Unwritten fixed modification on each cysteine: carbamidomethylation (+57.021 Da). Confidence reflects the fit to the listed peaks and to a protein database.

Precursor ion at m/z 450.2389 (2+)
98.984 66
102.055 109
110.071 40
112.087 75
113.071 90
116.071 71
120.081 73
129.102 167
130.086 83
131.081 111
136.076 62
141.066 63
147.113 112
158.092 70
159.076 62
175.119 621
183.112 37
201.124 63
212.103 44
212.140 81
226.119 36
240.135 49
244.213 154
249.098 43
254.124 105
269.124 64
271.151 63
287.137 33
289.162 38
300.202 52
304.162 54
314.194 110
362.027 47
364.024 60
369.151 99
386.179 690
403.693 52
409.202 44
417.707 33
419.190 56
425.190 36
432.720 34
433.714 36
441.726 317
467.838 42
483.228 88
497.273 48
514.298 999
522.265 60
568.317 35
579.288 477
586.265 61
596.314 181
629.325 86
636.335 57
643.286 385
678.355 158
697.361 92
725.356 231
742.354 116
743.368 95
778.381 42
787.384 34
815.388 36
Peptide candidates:
- NRDPLER | firm
Mods: none; Share of listed intensity explained: 58%; Bonds covered: 5 of 6; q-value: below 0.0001; Protein match: Myosin heavy chain (EHI_110180, C4LU72); Organism: Entamoeba histolytica; Neutral mass: 898.463 Da
Ions assigned:
98.984 66 unassigned
102.055 109 immonium E
110.071 40 unassigned
112.087 75 immonium R-NH3
113.071 90 unassigned
116.071 71 unassigned
120.081 73 unassigned
129.102 167 unassigned
130.086 83 unassigned
131.081 111 unassigned
136.076 62 unassigned
141.066 63 unassigned
147.113 112 unassigned
158.092 70 y1-NH3
159.076 62 unassigned
175.119 621 y1
183.112 37 unassigned
201.124 63 unassigned
212.103 44 unassigned
212.140 81 unassigned
226.119 36 unassigned
240.135 49 unassigned
244.213 154 unassigned
249.098 43 unassigned
254.124 105 b2-NH3
269.124 64 unassigned
271.151 63 b2
287.137 33 y2-NH3
289.162 38 unassigned
300.202 52 unassigned
304.162 54 y2
314.194 110 unassigned
362.027 47 unassigned
364.024 60 unassigned
369.151 99 b3-NH3
386.179 690 b3
403.693 52 unassigned
409.202 44 unassigned
417.707 33 unassigned
419.190 56 unassigned
425.190 36 unassigned
432.720 34 unassigned
433.714 36 unassigned
441.726 317 prec-NH3^2
467.838 42 unassigned
483.228 88 b4
497.273 48 y4-NH3
514.298 999 y4
522.265 60 unassigned
568.317 35 a5
579.288 477 b5-NH3
586.265 61 unassigned
596.314 181 b5
629.325 86 y5
636.335 57 unassigned
643.286 385 unassigned
678.355 158 unassigned
697.361 92 a6
725.356 231 b6
742.354 116 unassigned
743.368 95 unassigned
778.381 42 unassigned
787.384 34 unassigned
815.388 36 unassigned

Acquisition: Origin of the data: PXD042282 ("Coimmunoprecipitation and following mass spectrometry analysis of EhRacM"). Species of origin: Entamoeba histolytica HM-1:IMSS. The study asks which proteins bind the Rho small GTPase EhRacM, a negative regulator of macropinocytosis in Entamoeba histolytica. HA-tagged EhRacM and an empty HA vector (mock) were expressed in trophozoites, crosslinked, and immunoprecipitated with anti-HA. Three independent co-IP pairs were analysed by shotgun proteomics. Experimental condition: strain: HM-1:IMSS; material: trophozoites; genotype: empty vector (pEhEx-HA mock); treatment: DSP crosslinking; medium: BIS medium; extract: anti-HA co-immunoprecipitation eluate. Enzyme used for proteolysis: trypsin. Note that the instrument was Orbitrap Fusion Lumos.